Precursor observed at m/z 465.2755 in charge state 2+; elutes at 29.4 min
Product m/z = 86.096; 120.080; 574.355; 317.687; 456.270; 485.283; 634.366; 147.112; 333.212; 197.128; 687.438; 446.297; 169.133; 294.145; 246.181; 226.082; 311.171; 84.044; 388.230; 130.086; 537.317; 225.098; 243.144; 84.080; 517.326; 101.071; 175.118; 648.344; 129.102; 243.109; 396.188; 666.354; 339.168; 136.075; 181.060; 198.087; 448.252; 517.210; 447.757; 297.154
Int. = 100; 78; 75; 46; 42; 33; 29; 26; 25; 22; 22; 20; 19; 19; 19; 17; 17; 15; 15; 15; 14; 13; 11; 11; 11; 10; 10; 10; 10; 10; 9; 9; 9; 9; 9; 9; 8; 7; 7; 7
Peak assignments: Imm-Q-NH3 at 84.044; Imm-K-NH3 at 84.080; Imm-L/I at 86.096; a1+ at 101.071; y1-H2O+ at 129.102; y1-NH3+ at 130.086; y1+ at 147.112; b2-H2O+ at 225.098; b2-NH3+ at 226.082; b2+ at 243.109; y2+ at 246.181; y3+ at 333.212; b3-NH3+ at 339.168; b4-NH3+ at 396.188; y4+ at 446.297; prec-H2O++ at 456.270; y6+ at 574.355; b7-H2O+ at 666.354; y7+ at 687.438
Leading candidate: QNIGALSVK - 99%
Calculated mass: 928.5342 Da
Error: +2.4 ppm
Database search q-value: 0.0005
Precursor neutral mass: 928.536 Da
Order not fixed by the main ion series: Q1-N2, G4-A5

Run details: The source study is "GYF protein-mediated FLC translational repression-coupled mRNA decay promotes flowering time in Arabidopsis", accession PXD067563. Species: Arabidopsis thaliana. Conditions of this sample: material: seedlings; time: 1 week old; genotype: wild type; treatment: GFP-Trap pull-down; extract: GFP-Trap immunoprecipitate, on-bead digest. For digestion, trypsin was used. The spectra come from Orbitrap Eclipse, and fragmentation was by HCD.